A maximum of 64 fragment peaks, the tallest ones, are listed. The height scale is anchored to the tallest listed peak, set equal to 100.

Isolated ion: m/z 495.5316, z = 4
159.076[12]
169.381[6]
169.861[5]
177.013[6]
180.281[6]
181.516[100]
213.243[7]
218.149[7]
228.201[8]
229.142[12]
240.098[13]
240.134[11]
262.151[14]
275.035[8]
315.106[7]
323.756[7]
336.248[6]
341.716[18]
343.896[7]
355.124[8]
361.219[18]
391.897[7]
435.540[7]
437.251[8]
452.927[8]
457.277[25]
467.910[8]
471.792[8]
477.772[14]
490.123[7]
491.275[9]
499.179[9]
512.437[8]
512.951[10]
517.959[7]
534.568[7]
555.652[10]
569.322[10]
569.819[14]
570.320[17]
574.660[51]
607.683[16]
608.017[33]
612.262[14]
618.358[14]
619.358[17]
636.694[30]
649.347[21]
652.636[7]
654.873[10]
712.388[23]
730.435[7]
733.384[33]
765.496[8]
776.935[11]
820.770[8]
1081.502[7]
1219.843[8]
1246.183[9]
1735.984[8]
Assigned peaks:
159.076  b2
218.149  y2
229.142  y5(2+)
240.134  b3-18
341.716  y7(2+)
457.277  y5
477.772  y19(4+)
491.275  precursor-17(4+)
517.959  y15(3+)
555.652  y16(3+)
569.819  y11(2+)
570.320  y11(2+) M+1
574.660  y17(3+)
607.683  y18(3+)
608.017  y18(3+) M+1
619.358  y12(2+)
636.694  y19(3+)
649.347  b13(2+)
654.873  y13(2+)
712.388  y14(2+)
Proposed peptides: {"ASVGLKDAVNGREPKPAAAK": "99%"}
Modifications: none; Formula: C85H147N27O27; Monoisotopic mass: 1978.0960 Da; Matched intensity: 44%; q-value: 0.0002; Neutral mass: 1978.097 Da

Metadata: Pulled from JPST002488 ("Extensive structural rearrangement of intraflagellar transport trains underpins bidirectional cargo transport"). The sample was prepared from Chlamydomonas reinhardtii. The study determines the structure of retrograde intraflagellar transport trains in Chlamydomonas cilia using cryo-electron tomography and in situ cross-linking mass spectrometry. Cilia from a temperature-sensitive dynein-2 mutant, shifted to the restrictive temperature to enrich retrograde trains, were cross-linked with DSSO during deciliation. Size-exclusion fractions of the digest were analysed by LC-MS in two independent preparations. The sample: strain: CC-4422 (dhc1b-3, mt+); genotype: dhc1b-3 temperature-sensitive dynein-2 heavy chain mutant; material: cilia; treatment: 34 °C for 10 hours, in situ DSSO cross-linking; medium: Tris-acetate-phosphate (TAP); extract: DSSO cross-linked peptides, size exclusion chromatography fraction; fraction: SEC C4. Proteolytic enzyme: trypsin. The instrument was Orbitrap Eclipse.